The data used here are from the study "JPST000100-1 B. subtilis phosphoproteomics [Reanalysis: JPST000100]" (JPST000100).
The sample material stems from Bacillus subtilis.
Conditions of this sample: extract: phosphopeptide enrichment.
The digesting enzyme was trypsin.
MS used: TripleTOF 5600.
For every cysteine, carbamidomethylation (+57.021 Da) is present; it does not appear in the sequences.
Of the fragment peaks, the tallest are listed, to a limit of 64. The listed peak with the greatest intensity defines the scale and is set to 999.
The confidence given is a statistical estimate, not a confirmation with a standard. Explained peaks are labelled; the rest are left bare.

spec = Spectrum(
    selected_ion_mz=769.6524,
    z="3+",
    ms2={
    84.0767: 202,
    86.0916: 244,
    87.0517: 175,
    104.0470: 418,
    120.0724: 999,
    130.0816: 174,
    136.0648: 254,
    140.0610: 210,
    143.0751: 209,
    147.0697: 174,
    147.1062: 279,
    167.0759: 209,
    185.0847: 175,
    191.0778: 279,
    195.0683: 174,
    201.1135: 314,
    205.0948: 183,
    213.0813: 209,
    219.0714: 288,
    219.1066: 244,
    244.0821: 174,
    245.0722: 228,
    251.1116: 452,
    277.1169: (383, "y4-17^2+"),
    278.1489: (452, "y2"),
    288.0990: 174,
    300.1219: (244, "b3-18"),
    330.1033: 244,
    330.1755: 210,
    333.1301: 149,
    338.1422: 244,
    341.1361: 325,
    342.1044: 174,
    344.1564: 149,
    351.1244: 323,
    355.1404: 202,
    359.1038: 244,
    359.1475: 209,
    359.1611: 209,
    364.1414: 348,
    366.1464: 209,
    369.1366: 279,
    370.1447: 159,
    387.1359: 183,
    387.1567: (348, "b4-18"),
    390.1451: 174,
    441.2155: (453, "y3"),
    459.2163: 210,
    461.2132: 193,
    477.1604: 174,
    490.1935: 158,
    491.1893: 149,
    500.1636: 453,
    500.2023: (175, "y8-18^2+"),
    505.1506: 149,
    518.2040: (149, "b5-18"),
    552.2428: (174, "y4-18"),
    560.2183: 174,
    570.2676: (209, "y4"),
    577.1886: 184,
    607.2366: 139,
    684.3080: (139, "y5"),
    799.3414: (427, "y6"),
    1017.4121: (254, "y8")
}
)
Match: ETSSMFVTMFESMDNEYMK
Confidence: very likely
Modified residues: none | Mass error: +4.4 ppm | Backbone bonds with an ion: 6 of 18 | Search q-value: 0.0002 | Protein match: Phosphoenolpyruvate-protein phosphotransferase (ptsI, P08838) | Organism: Bacillus subtilis | Measured neutral mass: 2305.935 Da